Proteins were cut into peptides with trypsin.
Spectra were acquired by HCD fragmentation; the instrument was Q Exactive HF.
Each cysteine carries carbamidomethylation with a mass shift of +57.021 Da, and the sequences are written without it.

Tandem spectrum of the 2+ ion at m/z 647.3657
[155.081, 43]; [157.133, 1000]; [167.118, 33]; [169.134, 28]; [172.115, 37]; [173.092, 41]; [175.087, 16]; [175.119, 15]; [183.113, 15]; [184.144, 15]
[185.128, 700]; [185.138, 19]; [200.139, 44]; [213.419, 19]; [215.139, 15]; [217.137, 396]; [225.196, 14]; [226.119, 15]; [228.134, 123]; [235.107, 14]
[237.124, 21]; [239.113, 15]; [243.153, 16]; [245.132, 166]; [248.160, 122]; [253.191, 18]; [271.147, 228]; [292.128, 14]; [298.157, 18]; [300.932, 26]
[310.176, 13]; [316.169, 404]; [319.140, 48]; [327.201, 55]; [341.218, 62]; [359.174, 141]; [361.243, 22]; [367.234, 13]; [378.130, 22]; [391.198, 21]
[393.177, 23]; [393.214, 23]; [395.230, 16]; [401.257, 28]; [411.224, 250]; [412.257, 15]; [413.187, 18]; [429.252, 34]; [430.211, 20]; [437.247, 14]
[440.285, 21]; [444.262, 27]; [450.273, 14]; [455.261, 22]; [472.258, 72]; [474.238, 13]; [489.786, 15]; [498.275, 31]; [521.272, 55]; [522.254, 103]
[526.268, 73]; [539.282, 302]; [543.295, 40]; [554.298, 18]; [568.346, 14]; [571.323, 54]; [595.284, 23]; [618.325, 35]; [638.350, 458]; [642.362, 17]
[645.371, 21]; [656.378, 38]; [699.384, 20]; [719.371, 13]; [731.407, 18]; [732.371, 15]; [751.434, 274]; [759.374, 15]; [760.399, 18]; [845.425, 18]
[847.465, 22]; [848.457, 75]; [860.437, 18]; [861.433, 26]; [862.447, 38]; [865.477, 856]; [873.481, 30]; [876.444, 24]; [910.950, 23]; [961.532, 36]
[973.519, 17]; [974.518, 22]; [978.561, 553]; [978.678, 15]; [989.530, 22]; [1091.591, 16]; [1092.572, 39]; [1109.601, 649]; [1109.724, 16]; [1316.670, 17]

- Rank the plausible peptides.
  {"AIMLNLVQYTK": 0.99}

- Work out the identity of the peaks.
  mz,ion
157.133,a2
865.477,y7
185.128,b2
1109.601,y9
978.561,y8
638.350,y5
316.169,b3
217.137,IM-CO internal
539.282,y4
751.434,y6
411.224,y3
245.132,IM internal
359.174,MLN internal
228.134,LN internal
248.160,y2
522.254,y4-NH3
848.457,y7-NH3
526.268,b5-NH3
472.258,IMLN internal
341.218,LNL internal
327.201,NLV internal
521.272,y4-H2O
200.139,LN-CO internal
543.295,b5
1092.572,y9-NH3
656.378,b6
961.532,y8-NH3
429.252,b4
167.118,b2-H2O
401.257,a4
393.214,y3-H2O
393.177,QYT internal
847.465,y7-H2O
455.261,NLVQ internal
440.285,LNLV internal
391.198,VQY internal
298.157,b3-H2O
1091.591,y9-H2O
489.786,y8²⁺
292.128,QY internal

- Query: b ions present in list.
  b2, b3, b4, b5 and b6.